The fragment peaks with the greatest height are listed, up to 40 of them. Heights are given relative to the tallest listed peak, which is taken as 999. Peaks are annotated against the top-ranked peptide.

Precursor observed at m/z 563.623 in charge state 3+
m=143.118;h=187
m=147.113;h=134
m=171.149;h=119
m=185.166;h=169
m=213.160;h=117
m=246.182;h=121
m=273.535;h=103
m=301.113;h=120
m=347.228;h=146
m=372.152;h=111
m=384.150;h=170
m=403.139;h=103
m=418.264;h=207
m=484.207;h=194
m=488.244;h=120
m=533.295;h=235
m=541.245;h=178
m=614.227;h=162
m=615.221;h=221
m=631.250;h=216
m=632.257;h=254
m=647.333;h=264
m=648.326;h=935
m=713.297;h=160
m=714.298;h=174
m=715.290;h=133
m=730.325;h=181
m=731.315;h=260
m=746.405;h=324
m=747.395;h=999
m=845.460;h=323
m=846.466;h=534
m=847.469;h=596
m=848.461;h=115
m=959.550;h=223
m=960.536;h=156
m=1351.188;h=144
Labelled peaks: y1+ +K (147.113), y2+ +V (246.182), y3+ +T (347.228), y4+ +A (418.264), y5+ +D (533.295), y6+ +N(+0.98) (648.326), y7+ +V (747.395), y8+ +V (846.466), y9+ +I (959.550), b6+ (631.250), b7+ +V (730.325), b6-NH3+ (614.227), b7-NH3+ (713.297), a2+ (143.118), internal-VI-CO (185.166), internal-VI (213.160), internal-GNE (301.113), internal-AGNE (372.152)
Likeliest peptide: VAGNEC(+57.02)VIVVN(+0.98)DATVK
Match confidence: 98%
Close rivals: none found
PTMs: carbamidomethylation on C6 and deamidation on N11
Calculated mass: 1687.8451 Da
Protein match: Propionyl CoA carboxylase beta subunit (lpg1827, Q5ZUH1)
Protein positions: 98-113
Taxon: Legionella pneumophila
Neutral mass: 1687.847 Da

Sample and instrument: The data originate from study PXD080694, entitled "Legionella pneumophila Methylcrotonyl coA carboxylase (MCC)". Organisms in this study: Legionella pneumophila subsp. pneumophila and Legionella pneumophila subsp. pneumophila str. Philadelphia 1. Endogenous methylcrotonyl-CoA carboxylase from Legionella pneumophila was purified by affinity chromatography and resolved by SDS-PAGE. Excised gel bands were analysed by mass spectrometry to confirm the protein components identified in the cryo-EM structure. Sample conditions: strain: Philadelphia 1 (ATCC 33152); extract: StrepXT affinity purification, SDS-PAGE gel band. Protein cleavage by trypsin. The measurements were made on Orbitrap Exploris 240.